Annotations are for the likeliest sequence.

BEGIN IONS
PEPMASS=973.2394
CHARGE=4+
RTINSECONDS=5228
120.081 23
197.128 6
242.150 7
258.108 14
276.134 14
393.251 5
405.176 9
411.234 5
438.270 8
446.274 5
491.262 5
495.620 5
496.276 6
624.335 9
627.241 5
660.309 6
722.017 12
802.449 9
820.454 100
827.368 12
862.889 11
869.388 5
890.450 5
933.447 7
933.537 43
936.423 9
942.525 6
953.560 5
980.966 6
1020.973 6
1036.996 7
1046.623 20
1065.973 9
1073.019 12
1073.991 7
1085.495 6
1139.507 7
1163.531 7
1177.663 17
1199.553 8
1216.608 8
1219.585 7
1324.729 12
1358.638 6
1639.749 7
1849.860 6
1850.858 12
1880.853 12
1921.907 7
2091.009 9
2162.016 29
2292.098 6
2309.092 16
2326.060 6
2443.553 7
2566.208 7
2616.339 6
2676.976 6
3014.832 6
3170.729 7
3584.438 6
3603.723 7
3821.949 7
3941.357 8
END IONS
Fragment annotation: F immonium = 120.081; PV internal = 197.128; b2 = 242.150; QE internal = 258.108; FQ internal = 276.134; FQE internal = 405.176; b4 = 438.270; y4 = 496.276; y6 = 624.335; y8-H2O = 802.449; y8 = 820.454; y9 = 933.537; b20-H2O²⁺ = 1036.996; y10 = 1046.623; y11 = 1177.663; y12 = 1324.729; b18 = 1880.853; b20 = 2091.009; b21 = 2162.016; b22 = 2309.092; b24 = 2566.208
Peptide matches:
1. QLPVPM(ox)M(ox)NIVNGGSHSDAPIAFQEFMILPVGATTFK (confidence 90%)
PTMs: oxidation on M6 and oxidation on M7; Share of listed intensity explained: 55%; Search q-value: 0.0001; Neutral mass: 3888.928 Da; Order taken from the database: Q1-L2, P3-V4, P5-A18, P19-I20, Q23-E24, P29-V30, G31-A32, T33-K36

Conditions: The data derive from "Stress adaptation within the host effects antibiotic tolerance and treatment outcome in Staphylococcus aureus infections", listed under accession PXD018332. The material is from Staphylococcus aureus. Sample details: extract: insoluble protein fraction, trypsin digest. Enzyme used for proteolysis: trypsin. Mass spectrometer: Q Exactive.